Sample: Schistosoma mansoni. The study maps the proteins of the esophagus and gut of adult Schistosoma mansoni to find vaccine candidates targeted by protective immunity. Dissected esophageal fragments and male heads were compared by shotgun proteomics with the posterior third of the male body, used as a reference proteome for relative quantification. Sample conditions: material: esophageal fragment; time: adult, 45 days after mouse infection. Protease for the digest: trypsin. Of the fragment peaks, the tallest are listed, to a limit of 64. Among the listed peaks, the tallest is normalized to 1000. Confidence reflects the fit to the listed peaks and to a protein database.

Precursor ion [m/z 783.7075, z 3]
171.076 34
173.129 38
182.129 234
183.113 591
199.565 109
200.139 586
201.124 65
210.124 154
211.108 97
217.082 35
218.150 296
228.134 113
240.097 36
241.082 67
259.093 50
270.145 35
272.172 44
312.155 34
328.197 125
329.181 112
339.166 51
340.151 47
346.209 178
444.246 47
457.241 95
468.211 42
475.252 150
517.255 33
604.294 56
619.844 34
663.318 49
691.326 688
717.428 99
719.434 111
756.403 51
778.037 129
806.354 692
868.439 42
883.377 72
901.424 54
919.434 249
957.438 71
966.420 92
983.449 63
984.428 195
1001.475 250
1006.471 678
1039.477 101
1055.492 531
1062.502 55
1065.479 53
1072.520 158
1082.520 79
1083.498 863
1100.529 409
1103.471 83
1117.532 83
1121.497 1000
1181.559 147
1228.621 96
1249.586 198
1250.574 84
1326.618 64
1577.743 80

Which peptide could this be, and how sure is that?
QVEEERETVKDSLDSEEQAK, probability 99%

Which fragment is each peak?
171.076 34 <?>
173.129 38 <?>
182.129 234 <?>
183.113 591 <?>
199.565 109 <?>
200.139 586 <a2>
201.124 65 <y2-NH3>
210.124 154 <b2-H2O>
211.108 97 <b2-NH3>
217.082 35 <int(SE)>
218.150 296 <y2>
228.134 113 <b2>
240.097 36 <?>
241.082 67 <int(EE-H2O)>
259.093 50 <int(EE)>
270.145 35 <?>
272.172 44 <?>
312.155 34 <?>
328.197 125 <y3-H2O>
329.181 112 <a3>
339.166 51 <b3-H2O>
340.151 47 <b3-NH3>
346.209 178 <y3>
444.246 47 <int(TVKD)>
457.241 95 <y4-H2O>
468.211 42 <b4-H2O>
475.252 150 <y4>
517.255 33 <?>
604.294 56 <y5>
619.844 34 <?>
663.318 49 <b11-H2O²⁺>
691.326 688 <y6>
717.428 99 <?>
719.434 111 <?>
756.403 51 <?>
778.037 129 <precursor-NH3³⁺>
806.354 692 <y7>
868.439 42 <?>
883.377 72 <b7-NH3>
901.424 54 <y8-H2O>
919.434 249 <y8>
957.438 71 <?>
966.420 92 <?>
983.449 63 <b8-H2O>
984.428 195 <b8-NH3>
1001.475 250 <?>
1006.471 678 <y9>
1039.477 101 <?>
1055.492 531 <?>
1062.502 55 <?>
1065.479 53 <?>
1072.520 158 <?>
1082.520 79 <b9-H2O>
1083.498 863 <b9-NH3>
1100.529 409 <b9>
1103.471 83 <?>
1117.532 83 <?>
1121.497 1000 <y10>
1181.559 147 <?>
1228.621 96 <b10>
1249.586 198 <y11>
1250.574 84 <?>
1326.618 64 <b11-NH3>
1577.743 80 <?>

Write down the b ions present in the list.
b2, b9 and b10.

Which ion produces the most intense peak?
m/z 1121.497 is identified as y10, representing the last 10 residues (DSLDSEEQAK), charge 1+.